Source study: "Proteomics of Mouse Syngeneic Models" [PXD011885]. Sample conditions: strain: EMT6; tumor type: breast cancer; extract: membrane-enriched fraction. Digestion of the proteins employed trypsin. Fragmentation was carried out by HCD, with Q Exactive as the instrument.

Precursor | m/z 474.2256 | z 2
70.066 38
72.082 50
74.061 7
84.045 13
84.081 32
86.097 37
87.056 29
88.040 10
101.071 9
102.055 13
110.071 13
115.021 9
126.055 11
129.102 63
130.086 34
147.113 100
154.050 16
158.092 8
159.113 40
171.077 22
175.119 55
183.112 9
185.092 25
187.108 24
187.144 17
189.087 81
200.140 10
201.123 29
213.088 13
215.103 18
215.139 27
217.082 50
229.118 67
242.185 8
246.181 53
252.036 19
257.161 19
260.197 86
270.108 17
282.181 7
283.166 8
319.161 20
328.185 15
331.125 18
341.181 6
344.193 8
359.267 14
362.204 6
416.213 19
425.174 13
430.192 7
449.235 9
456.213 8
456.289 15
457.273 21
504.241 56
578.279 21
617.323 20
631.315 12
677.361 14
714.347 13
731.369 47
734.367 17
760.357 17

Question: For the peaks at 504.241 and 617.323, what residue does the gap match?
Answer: Subtraction gives 113.082, which matches the residue mass of leucine or isoleucine (L/I) (113.084).

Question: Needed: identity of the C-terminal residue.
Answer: K (lysine).

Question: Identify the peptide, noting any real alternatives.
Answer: SENLGQGDK
Confidence: 99%

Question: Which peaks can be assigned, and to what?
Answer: 84.045 (immonium E-18), 84.081 (immonium K-17), 86.097 (immonium L/I), 87.056 (immonium N), 88.040 (immonium D), 101.071 (immonium Q), 102.055 (immonium E), 129.102 (y1-18), 130.086 (y1-17), 147.113 (y1), 189.087 (a2), 217.082 (b2), 319.161 (y3), 331.125 (b3), 430.192 (y4-17), 504.241 (y5), 617.323 (y6), 714.347 (y7-17), 731.369 (y7)